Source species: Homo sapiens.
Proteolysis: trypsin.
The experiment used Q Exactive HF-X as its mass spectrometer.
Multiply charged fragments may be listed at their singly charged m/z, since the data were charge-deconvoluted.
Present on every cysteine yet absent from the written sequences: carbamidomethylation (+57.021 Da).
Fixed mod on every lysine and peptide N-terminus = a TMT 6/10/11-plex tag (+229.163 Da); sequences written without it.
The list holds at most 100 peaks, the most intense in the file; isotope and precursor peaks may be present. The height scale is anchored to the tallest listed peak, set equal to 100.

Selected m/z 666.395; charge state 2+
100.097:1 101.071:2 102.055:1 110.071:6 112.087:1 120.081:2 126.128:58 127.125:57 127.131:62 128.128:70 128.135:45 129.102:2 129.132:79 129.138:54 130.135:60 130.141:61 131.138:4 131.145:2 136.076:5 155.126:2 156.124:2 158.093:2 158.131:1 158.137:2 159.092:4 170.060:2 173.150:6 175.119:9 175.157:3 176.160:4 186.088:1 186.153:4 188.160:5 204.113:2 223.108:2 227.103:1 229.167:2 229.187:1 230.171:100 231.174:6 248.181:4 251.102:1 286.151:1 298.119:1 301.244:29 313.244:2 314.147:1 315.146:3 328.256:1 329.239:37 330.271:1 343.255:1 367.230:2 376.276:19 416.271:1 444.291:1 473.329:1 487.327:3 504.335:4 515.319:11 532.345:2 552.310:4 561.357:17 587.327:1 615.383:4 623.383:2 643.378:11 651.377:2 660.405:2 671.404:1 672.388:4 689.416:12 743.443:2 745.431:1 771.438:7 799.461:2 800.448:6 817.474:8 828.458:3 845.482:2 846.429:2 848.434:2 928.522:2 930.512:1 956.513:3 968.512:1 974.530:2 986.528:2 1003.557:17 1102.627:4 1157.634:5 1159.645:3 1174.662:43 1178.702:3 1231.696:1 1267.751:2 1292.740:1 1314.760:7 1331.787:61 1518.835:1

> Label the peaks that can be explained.
Q immonium (101.07), tag reporter (126.13), tag reporter (127.13), tag reporter (127.13), tag reporter (128.13), tag reporter (128.14), tag reporter (129.13), tag reporter (129.14), tag reporter (130.14), tag reporter (130.14), tag reporter (131.14), tag reporter (131.15), W immonium (159.09), intact tag (230.17), intact tag M+1 (231.17), a1 (301.24), QQG internal (314.15), b1 (329.24), y1 (376.28), a2 (487.33), y2 (504.34), b2 (515.32), y3 (561.36), a3 (615.38), b3 (643.38), y4-H2O (671.40), y4-NH3 (672.39), y4 (689.42), a4 (743.44), b4 (771.44), y5-NH3 (800.45), y5 (817.47), b5 (828.46), a6 (928.52), b6 (956.51), y6-NH3 (986.53), y6 (1003.56), parent (1331.79)

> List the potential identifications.
1) VWQQGQK: 0.99

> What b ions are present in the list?
b1, b2, b3, b4, b5 and b6.

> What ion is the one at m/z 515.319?
The annotation at m/z 515.319 is b2, which stands for the first 2 residues (VW), charge 1+.

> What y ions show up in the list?
y1, y2, y3, y4, y5 and y6.

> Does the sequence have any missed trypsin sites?
No.